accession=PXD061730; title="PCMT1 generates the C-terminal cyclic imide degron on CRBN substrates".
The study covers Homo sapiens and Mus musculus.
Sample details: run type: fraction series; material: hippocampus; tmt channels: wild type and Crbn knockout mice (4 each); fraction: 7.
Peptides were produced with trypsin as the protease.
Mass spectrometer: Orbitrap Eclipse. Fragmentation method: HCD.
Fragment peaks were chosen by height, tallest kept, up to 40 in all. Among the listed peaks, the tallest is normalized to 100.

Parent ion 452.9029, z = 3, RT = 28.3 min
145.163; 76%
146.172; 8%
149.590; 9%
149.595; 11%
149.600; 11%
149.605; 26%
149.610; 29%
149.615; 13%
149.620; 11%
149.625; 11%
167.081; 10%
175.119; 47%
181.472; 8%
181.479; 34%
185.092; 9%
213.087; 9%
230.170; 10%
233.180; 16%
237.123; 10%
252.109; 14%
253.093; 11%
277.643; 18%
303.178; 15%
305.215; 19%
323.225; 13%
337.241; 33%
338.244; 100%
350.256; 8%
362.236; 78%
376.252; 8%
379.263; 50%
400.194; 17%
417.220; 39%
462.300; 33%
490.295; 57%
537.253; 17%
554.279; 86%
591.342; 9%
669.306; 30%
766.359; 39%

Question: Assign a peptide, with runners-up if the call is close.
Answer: (+304.21)-GQTPN(+0.98)HNQR (very high, 99%)

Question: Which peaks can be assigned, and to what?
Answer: y1 175.119; int PN(+0.98)-CO 185.092; int PN(+0.98) 213.087; int HN 252.109; int N(+0.98)H 253.093; y4²⁺ 277.643; y2 303.178; tag ion 305.215; b1 362.236; y3-NH3 400.194; y3 417.220; a2 462.300; b2 490.295; y4-NH3 537.253; y4 554.279; b3 591.342; y5 669.306; y6 766.359

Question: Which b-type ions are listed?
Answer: b1, b2 and b3.